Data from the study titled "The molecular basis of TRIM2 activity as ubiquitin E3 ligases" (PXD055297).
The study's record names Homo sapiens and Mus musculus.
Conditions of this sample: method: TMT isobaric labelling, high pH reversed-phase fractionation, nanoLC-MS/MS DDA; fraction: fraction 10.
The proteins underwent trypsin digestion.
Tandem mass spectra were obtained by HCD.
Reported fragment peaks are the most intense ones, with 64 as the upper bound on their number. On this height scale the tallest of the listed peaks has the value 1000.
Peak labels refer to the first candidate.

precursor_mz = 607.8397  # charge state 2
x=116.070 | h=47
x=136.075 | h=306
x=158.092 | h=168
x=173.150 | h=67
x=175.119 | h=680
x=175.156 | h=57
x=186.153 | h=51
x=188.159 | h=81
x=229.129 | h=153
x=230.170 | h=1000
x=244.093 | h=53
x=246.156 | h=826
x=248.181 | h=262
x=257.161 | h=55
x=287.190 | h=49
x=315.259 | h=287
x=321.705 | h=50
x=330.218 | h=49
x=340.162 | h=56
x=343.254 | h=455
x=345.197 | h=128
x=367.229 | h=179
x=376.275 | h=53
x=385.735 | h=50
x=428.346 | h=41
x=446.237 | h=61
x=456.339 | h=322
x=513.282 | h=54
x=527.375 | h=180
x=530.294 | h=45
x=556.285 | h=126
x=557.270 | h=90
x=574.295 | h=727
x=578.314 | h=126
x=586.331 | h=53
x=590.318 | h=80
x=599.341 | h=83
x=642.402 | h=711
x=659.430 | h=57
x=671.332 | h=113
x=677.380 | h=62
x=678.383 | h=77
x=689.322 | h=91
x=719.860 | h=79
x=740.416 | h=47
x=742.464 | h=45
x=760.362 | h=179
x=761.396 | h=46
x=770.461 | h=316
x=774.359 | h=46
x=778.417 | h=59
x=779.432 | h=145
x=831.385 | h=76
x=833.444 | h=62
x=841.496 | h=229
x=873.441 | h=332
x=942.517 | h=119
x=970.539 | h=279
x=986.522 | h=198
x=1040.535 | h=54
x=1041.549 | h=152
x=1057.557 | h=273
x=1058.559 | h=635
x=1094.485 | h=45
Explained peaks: 175.119 -> y1 | 287.190 -> b1 | 578.314 -> b3 | 677.380 -> b4 | 158.092 -> y1-NH3 | 257.161 -> y2-NH3 | 761.396 -> b5-NH3 | 136.075 -> Imm-Y | 230.170 -> intact tag
Putative peptide: [TMT6plex]-GYQVTYVR, 0.90
PTMs: a TMT 6/10/11-plex tag on the N-terminus; Bond coverage: 4 of 7; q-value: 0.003; Neutral mass: 1213.665 Da
Likely interfering peptide: [TMT6plex]-LLADQAEAR/2 at m/z 608.35, with 246.156 -> y2 | 446.237 -> y4 | 456.339 -> b2 | 527.375 -> b3 | 574.295 -> y5 | 642.402 -> b4 | 689.322 -> y6 | 770.461 -> b5 | 841.496 -> b6 | 873.441 -> y8 | 970.539 -> b7